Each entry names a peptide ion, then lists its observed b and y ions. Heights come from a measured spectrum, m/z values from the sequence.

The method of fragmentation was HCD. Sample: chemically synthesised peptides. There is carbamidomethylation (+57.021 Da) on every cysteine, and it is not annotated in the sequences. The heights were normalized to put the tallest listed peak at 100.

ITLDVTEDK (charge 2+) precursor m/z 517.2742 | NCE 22
```
147.113 1.0 y1
215.139 56.0 b2
262.140 3.0 y2
391.182 2.0 y3
410.208 7.0 y7^2
443.250 4.0 b4
460.732 5.0 y8^2
492.230 9.0 y4
542.318 2.0 b5
591.298 8.0 y5
706.325 30.0 y6
819.409 100.0 y7
920.457 42.0 y8
```

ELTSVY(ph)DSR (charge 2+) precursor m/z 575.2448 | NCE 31
```
175.119 7.0 y1
243.134 21.0 b2
262.151 58.0 y2
344.182 3.0 b3
360.142 15.0 y5^2
377.178 30.0 y3
403.658 17.0 y6^2
454.181 14.0 y7^2
620.208 100.0 y4
719.276 52.0 y5
806.308 84.0 y6
907.356 78.0 y7
```

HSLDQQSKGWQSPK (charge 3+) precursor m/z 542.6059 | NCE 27
```
147.113 10.0 y1
225.098 23.3 b2
244.166 30.0 y2
291.138 6.7 b5^2
331.198 13.3 y3
415.730 6.7 y7^2
453.209 33.3 b4
459.256 13.3 y4
491.241 3.3 b9^2
523.275 6.7 y9^2
581.268 13.3 b5
587.304 36.7 y10^2
644.818 10.0 y11^2
645.336 10.0 y5
648.310 6.7 b11^2
691.826 13.3 b12^2
701.360 46.7 y12^2
702.357 53.3 y6
709.326 13.3 b6
744.876 100.0 y13^2
796.358 13.3 b7
830.452 10.0 y7
917.484 16.7 y8
```

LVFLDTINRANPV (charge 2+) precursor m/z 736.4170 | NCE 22
```
213.160 15.0 b2
215.139 100.0 y2
329.182 10.0 y3
360.228 15.0 b3
400.219 2.0 y4
473.312 5.0 b4
536.811 2.0 b9^2
556.320 4.0 y5
572.330 2.0 b10^2
588.339 5.0 b5
629.351 17.0 b11^2
630.341 12.0 y11^2
670.363 12.0 y6
677.878 4.0 b12^2
689.387 4.0 b6
783.447 6.0 y7
802.471 2.0 b7
884.495 8.0 y8
999.522 17.0 y9
1072.615 4.0 b9
1112.606 8.0 y10
1143.652 11.0 b10
1257.695 60.0 b11
1259.674 10.0 y11
```

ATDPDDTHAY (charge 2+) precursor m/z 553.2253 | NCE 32
```
173.092 30.0 b2
182.081 7.0 y1
253.118 8.0 y2
288.119 9.0 b3
390.177 25.0 y3
409.669 100.0 y7^2
467.183 18.0 y8^2
491.225 18.0 y4
606.252 13.0 y5
721.279 23.0 y6
818.332 89.0 y7
933.358 26.0 y8
1034.406 2.0 y9
```

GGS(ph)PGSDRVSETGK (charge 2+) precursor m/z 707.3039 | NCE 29
```
147.113 4.0 y1
204.134 5.0 y2
282.049 1.0 b3
305.182 8.0 y3
434.225 1.0 y4
521.257 2.0 y5
566.783 100.0 y11^2
650.282 6.0 y12^2
776.426 3.0 y7
891.453 2.0 y8
893.351 1.0 b9
978.485 2.0 y9
1035.506 2.0 y10
1109.426 4.0 b11
1132.559 3.0 y11
1210.474 1.0 b12
1267.495 2.0 b13
```

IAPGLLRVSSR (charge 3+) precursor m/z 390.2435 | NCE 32
```
175.119 10.0 y1
185.128 9.0 b2
262.151 2.0 y2
349.183 3.0 y3
359.222 4.0 y6^2
415.764 9.0 y7^2
444.275 71.0 y8^2
448.251 5.0 y4
492.801 100.0 y9^2
528.320 22.0 y10^2
```

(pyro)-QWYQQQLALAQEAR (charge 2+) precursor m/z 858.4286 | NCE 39
```
175.119 74.0 y1
246.156 57.0 y2
298.119 8.0 b2
375.199 33.0 y3
461.182 32.0 b3
503.257 32.0 y4
574.294 71.0 y5
589.241 14.0 b4
687.378 74.0 y6
717.299 12.0 b5
758.416 100.0 y7
845.358 12.0 b6
871.500 65.0 y8
999.558 51.0 y9
1127.617 41.0 y10
1255.675 8.0 y11
```

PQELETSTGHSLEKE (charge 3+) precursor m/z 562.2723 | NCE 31
```
148.060 69.7 y1
226.119 100.0 b2
276.155 48.5 y2
355.161 51.5 b3
371.690 21.2 y6^2
400.201 12.1 y7^2
405.198 12.1 y3
450.725 9.1 y8^2
468.245 24.2 b4
494.241 12.1 y9^2
518.282 12.1 y4
540.751 18.2 b10^2
544.765 24.2 y10^2
584.267 24.2 b11^2
597.288 24.2 b5
605.314 33.3 y5
609.286 18.2 y11^2
640.810 6.1 b12^2
665.828 24.2 y12^2
698.336 6.1 b6
705.331 33.3 b13^2
730.349 42.4 y13^2
742.373 15.1 y6
769.378 12.1 b14^2
785.368 24.2 b7
794.378 15.1 y14^2
799.394 21.2 y7
900.442 15.1 y8
943.437 6.1 b9
987.474 18.2 y9
1088.522 15.1 y10
1217.564 12.1 y11
1330.649 3.0 y12
```

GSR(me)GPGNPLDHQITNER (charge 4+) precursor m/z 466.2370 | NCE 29
```
175.119 6.0 y1
235.130 3.0 b5^2
304.162 2.0 y2
315.178 3.0 b3
320.662 6.0 b7^2
369.188 3.0 b8^2
372.199 11.0 b4
408.211 31.0 y10^3
418.204 8.0 y3
449.230 14.0 y7^2
506.744 17.0 y8^2
519.252 28.0 y4
520.262 6.0 b15^3
526.273 35.0 b6
563.286 20.0 y9^2
573.296 2.0 y15^3
611.812 100.0 y10^2
615.802 2.0 b12^2
632.336 21.0 y5
640.316 34.0 b7
668.834 2.0 y11^2
697.345 2.0 y12^2
760.395 15.0 y6
897.454 7.0 y7
1012.481 8.0 y8
1125.565 2.0 y9
```

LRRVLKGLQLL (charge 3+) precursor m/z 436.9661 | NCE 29
```
132.102 22.0 y1
245.186 13.0 y2
383.774 2.0 b6^2
412.285 5.0 b7^2
468.827 11.0 b8^2
525.362 7.0 b4
532.856 100.0 b9^2
589.398 43.0 b10^2
598.404 4.0 y10^2
```

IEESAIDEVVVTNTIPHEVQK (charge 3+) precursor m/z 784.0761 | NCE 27
```
147.113 9.0 y1
243.134 85.0 b2
275.171 3.0 y2
369.201 3.0 y6^2
372.177 18.0 b3
374.240 4.0 y3
459.209 7.0 b4
503.282 2.0 y4
530.246 11.0 b5
583.812 8.0 y10^2
633.346 6.0 y11^2
640.341 2.0 y5
643.330 9.0 b6
682.880 12.0 y12^2
732.414 8.0 y13^2
737.394 100.0 y6
758.357 6.0 b7
796.936 7.0 y14^2
850.478 12.0 y7
854.449 43.0 y15^2
887.399 4.0 b8
910.991 35.0 y16^2
946.510 14.0 y17^2
951.526 13.0 y8
986.468 3.0 b9
990.026 33.0 y18^2
1054.547 60.0 y19^2
1065.569 19.0 y9
1085.536 5.0 b10
1119.068 20.0 y20^2
1166.616 39.0 y10
1265.685 25.0 y11
1364.753 14.0 y12
```